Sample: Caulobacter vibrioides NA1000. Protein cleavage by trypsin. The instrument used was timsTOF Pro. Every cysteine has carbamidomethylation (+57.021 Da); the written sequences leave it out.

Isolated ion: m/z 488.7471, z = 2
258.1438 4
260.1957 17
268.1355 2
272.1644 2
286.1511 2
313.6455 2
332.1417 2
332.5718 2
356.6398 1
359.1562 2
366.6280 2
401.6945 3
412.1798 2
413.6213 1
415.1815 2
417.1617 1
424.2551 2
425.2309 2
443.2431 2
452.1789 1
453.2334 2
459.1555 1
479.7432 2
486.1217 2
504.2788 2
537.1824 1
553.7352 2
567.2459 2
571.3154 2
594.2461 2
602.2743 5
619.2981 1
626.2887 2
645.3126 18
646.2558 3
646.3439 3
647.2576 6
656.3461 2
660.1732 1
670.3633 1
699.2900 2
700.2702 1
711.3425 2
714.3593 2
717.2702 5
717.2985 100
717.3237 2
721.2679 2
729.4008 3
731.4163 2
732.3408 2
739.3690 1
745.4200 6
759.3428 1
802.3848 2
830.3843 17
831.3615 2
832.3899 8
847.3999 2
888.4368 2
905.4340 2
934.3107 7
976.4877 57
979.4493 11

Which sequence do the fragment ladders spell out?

Precursor m/z 488.7471 at 2+ works out to 975.480 Da neutral mass.

We read the y series from the C-terminus, starting from water plus a proton (19.018):
y2 260.1957: +241.1779 = a mass that would fit K + L/I
y ion 646.3439: +386.1482 = an unassigned stretch
y ion 745.4200: +99.0761 = V
y ion 905.4340: +160.0140 = C(+57.02)
What remains between the final y ion and the whole peptide (MH+)? 71.05 = A

b ladder from the N-terminus, baseline proton = 1.007:
b ion 602.2743: +601.2670 = an unassigned stretch
b ion 717.2985: +115.0242 = D
b ion 830.3843: +113.0858 = L/I
Last b ion to whole peptide (MH+, less water): 128.09 = K

Between the cleavages of b 602.2743 and y 646.3439, by the precursor mass: 271.12 = a mass that would fit D + R

Sequence with mass gaps: ACV[271.12 Da]DLK. Leu and Ile weigh the same, so both are written L.

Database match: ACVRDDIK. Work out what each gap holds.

271.12 Da is RD, whose residues add up to 271.128.
Its calculated mass is 975.481 Da, and the precursor gives 975.480.

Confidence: 99%
Annotation:
| m/z | ion |
|---|---|
| 717.2985 | b6 |
| 976.4877 | parent |
| 830.3843 | b7 |
| 260.1957 | y2 |
| 745.4200 | y6 |
| 602.2743 | b5 |
| 646.3439 | y5 |
| 802.3848 | a7 |
| 888.4368 | y7-17 |
| 359.1562 | b6^2 |
| 905.4340 | y7 |
| 453.2334 | y7^2 |
| 699.2900 | b6-18 |
| 479.7432 | parent-18^2 |
| 700.2702 | b6-17 |